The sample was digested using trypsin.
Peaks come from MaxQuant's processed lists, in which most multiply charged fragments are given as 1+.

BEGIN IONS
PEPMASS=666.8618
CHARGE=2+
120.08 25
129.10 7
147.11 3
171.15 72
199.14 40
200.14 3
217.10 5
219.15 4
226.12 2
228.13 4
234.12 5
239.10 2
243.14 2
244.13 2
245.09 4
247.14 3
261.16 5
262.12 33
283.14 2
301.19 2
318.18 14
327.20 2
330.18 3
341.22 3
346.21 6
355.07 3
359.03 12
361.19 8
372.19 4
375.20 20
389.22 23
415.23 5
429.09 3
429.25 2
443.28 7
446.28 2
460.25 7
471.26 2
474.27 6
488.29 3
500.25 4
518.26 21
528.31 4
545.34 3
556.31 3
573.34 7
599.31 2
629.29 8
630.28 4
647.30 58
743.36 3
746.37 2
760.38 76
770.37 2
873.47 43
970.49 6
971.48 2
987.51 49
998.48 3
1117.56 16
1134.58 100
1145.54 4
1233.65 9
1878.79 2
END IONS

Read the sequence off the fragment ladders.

Precursor: m/z 666.8618; charge: 2+; neutral mass: 1331.709 Da.

y ions read from the C-terminal end; the starting point is water plus a proton (19.018):
y1 147.11: +128.09 = K
y2 261.16: +114.05 = N
y3 318.18: +57.02 = G
y4 389.22: +71.04 = A
y5 518.26: +129.04 = E
y6 647.30: +129.04 = E
y7 760.38: +113.08 = L/I
y8 873.47: +113.09 = L/I
y9 987.51: +114.04 = N
y10 1134.58: +147.07 = F
y11 1233.65: +99.07 = V
Beyond the last y ion, up to the whole peptide (MH+): 99.07 = V

The b-ion series, read from the N-terminus, with a start of 1.007 (one proton):
b2 199.14: +198.13 = a gap consistent with V + V
b3 346.21: +147.07 = F
b5 573.34: +227.13 = perhaps A + R, or L/I + N, or Q + V (order unknown)

Assigned peptide VVFNLIEEAGNK, theoretical mass 1331.709 Da. Caveat: nothing in these steps tells L from I.

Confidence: 99%
Matched peaks: 120.08 = imm(F) | 129.10 = y1-H2O | 147.11 = y1 | 171.15 = a2 | 199.14 = b2 | 219.15 = int. VF-CO | 228.13 = int. NL | 234.12 = int. FN-CO | 243.14 = int. IE | 244.13 = y2-NH3 | 247.14 = int. VF | 261.16 = y2 | 262.12 = int. FN | 318.18 = y3 | 341.22 = int. NLI | 346.21 = b3 | 361.19 = int. VFN | 372.19 = y4-NH3 | 375.20 = int. FNL | 389.22 = y4 | 474.27 = int. VFNL | 488.29 = int. FNLI | 500.25 = y5-H2O | 518.26 = y5 | 545.34 = a5 | 556.31 = b5-NH3 | 573.34 = b5 | 629.29 = y6-H2O | 630.28 = y6-NH3 | 647.30 = y6 | 743.36 = y7-NH3 | 760.38 = y7 | 873.47 = y8 | 970.49 = y9-NH3 | 987.51 = y9 | 1117.56 = y10-NH3 | 1134.58 = y10 | 1233.65 = y11